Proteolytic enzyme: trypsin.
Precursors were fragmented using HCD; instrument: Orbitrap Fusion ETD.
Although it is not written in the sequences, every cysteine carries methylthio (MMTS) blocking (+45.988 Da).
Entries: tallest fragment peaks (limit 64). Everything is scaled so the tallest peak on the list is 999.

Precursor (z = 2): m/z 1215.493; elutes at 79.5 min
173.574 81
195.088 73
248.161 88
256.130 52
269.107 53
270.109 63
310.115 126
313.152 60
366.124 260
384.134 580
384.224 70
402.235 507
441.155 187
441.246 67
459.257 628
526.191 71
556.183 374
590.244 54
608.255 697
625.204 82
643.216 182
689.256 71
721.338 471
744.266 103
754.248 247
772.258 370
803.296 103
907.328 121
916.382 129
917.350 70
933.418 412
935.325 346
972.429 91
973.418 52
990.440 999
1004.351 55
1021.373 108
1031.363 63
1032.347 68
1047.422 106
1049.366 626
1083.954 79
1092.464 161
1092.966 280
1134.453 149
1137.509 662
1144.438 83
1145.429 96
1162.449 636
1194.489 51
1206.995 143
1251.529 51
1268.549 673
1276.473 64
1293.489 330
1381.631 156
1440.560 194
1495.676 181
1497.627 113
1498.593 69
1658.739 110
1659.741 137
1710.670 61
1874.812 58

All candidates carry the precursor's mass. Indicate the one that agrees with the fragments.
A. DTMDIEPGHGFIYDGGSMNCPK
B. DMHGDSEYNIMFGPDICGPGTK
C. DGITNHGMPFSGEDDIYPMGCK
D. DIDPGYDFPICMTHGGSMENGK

Answer: B
Match counts for b and y ions: 0 for A, 24 for B, 0 for C and 1 for D.

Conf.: confident
Peaks accounted for: y2 at 248.161; y4 at 402.235; y5 at 459.257; y6 at 608.255; y7 at 721.338; y9 at 933.418; y10 at 990.440; y11 at 1137.509; y12 at 1268.549; y13 at 1381.631; y14 at 1495.676; y15 at 1658.739; y17 at 1874.812; y20^2 at 1092.464; b3 at 384.134; b4 at 441.155; b5 at 556.183; b6 at 643.216; b7 at 772.258; b8 at 935.325; b9 at 1049.366; b10 at 1162.449; b11 at 1293.489; b12 at 1440.560; y4-H2O at 384.224; y5-H2O at 441.246; y6-H2O at 590.244; y10-H2O at 972.429; y10-NH3 at 973.418; y12-NH3 at 1251.529; y20-NH3^2 at 1083.954; b3-H2O at 366.124; b6-H2O at 625.204; b7-H2O at 754.248; b9-H2O at 1031.363; b9-NH3 at 1032.347; b10-H2O at 1144.438; b10-NH3 at 1145.429; b11-NH3 at 1276.473; a7 at 744.266; a8 at 907.328; a9 at 1021.373; a10 at 1134.453; parent-NH3^2 at 1206.995; internal-HG at 195.088; internal-PGT at 256.130; internal-MH at 269.107; internal-GPD at 270.109; internal-HGD at 310.115; internal-GPGT at 313.152; y20^2 iso1 at 1092.966; y15 iso1 at 1659.741